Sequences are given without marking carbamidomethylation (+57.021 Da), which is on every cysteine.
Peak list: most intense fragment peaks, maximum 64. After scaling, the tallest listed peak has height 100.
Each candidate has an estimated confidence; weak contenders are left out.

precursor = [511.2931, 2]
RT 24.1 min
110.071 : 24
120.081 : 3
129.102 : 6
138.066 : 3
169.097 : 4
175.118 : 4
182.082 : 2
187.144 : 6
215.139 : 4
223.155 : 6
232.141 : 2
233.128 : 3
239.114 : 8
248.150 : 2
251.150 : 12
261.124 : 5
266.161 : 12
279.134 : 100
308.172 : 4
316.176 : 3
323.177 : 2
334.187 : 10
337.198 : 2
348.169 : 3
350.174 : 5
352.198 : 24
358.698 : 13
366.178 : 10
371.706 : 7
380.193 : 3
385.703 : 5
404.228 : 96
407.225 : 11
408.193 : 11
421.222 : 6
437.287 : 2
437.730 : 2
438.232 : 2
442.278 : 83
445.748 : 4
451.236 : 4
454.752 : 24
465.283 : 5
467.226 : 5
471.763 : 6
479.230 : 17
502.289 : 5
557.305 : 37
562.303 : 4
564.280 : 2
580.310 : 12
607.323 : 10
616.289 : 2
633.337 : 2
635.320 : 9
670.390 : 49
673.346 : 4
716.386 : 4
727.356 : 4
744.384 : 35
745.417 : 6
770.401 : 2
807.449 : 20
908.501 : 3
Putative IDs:
1. LTHLDPLGR [99%]
Bond coverage: 7 of 8 | From protein: Cyclic pyranopterin monophosphate synthase (moaC, A0A0D8FXC7) | Species: Ferrimicrobium acidiphilum | Termini: one end was not made by the enzyme | Order not shown by the fragments: P6-L7
Annotation: immonium H 110.071, y1 175.118, a2 187.144, b2 215.139, internal HL-CO 223.155, y2 232.141, internal TH 239.114, internal HL 251.150, b3-H2O 334.187, b3 352.198, internal HLD 366.178, y7++ 404.228, a4 437.287, y4 442.278, y8-H2O++ 445.748, y8++ 454.752, b4 465.283, internal THLD 467.226, precursor-H2O++ 502.289, y5 557.305, b5-H2O 562.303, b5 580.310, y6 670.390, y7 807.449, y8 908.501

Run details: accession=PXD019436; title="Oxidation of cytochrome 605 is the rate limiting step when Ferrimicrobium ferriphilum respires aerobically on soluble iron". Species of origin: Ferrimicrobium acidiphilum DSM 19497. Digestion enzyme: trypsin. MS instrument: Orbitrap Fusion | fragmentation: HCD.